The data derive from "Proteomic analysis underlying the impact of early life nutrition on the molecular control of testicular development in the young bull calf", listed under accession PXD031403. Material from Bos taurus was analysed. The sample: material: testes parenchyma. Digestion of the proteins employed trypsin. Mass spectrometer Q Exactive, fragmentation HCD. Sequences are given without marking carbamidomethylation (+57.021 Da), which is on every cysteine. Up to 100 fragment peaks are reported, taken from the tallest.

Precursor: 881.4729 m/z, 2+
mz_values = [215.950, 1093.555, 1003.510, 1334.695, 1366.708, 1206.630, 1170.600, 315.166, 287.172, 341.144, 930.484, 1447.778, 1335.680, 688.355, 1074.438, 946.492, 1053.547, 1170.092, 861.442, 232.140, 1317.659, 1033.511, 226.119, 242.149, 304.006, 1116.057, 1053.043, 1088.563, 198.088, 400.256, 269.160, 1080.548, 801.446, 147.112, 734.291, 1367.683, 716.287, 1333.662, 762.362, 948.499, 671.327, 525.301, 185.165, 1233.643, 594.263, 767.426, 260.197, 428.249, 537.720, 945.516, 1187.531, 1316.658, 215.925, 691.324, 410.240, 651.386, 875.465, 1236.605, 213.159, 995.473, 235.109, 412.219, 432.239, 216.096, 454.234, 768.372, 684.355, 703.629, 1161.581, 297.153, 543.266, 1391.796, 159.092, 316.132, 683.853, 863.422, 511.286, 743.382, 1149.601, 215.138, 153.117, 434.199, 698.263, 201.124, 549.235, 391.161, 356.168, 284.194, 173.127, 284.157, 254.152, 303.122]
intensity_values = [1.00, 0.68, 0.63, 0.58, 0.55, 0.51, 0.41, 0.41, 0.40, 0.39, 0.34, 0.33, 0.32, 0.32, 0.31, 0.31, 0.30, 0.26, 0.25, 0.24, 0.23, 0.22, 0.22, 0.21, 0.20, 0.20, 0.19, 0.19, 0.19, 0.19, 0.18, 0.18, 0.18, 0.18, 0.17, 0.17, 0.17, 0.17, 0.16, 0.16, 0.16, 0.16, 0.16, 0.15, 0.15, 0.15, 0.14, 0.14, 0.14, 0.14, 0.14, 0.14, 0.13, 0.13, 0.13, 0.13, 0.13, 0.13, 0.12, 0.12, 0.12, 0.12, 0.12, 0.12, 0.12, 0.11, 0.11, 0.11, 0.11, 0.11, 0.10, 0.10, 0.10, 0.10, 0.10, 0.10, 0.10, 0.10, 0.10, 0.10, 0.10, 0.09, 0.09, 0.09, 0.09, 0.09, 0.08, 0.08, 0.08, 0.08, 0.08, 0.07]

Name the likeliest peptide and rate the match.
1. GTGVIQLYEIQQGDLK	99%

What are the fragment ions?
1093.555,y9
1334.695,y11
1206.630,y10
315.166,b4
287.172,a4
930.484,y8
1447.778,y12
688.355,y6
1317.659,y11-NH3
198.088,b3-H2O
400.256,a5
801.446,y7
147.112,y1
671.327,y6-NH3
260.197,y2
428.249,b5
410.240,b5-H2O
651.386,b7-H2O
432.239,y4
216.096,b3
297.153,b4-H2O

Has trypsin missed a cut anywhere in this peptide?
No.

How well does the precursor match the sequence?
Error in ppm: +0.2 (calculated m/z 881.4727).

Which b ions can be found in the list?
b3, b4 and b5.